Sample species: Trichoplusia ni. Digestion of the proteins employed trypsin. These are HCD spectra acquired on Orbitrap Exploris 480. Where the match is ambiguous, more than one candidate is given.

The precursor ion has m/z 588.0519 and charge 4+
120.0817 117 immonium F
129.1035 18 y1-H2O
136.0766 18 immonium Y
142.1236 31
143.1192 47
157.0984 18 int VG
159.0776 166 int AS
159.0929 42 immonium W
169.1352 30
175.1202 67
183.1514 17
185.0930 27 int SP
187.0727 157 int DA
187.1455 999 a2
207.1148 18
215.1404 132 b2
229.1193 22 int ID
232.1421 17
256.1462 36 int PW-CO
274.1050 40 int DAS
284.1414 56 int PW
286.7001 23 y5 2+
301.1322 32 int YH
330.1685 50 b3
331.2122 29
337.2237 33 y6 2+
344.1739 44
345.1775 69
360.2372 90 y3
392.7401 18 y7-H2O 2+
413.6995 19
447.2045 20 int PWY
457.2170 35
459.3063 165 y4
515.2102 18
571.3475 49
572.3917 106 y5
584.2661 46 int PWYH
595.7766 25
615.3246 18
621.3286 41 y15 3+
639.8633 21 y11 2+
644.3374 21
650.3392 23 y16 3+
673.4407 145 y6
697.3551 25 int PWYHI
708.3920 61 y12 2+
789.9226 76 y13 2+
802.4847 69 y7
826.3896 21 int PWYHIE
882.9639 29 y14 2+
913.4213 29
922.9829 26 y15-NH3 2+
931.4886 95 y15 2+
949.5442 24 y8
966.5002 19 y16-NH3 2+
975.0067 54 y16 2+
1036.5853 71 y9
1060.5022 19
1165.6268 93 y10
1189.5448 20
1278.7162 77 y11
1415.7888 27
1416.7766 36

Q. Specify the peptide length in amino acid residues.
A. Number of residues: 20.

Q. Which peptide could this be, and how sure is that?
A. TIDASPWYHIESFETLVGRK
Confidence in the match: 0.99
Lower-ranked matches: none in contention

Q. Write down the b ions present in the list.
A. b2 and b3.

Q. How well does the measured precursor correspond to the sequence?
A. The m/z calculates to 588.0523, so the error is -0.7 ppm.

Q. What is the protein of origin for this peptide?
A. Uncharacterized protein LOC113496237 (LOC113496237, A0A7E5VS76), residues 270 to 289.

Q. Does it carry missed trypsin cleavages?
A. 1, on the C-terminal side of R19.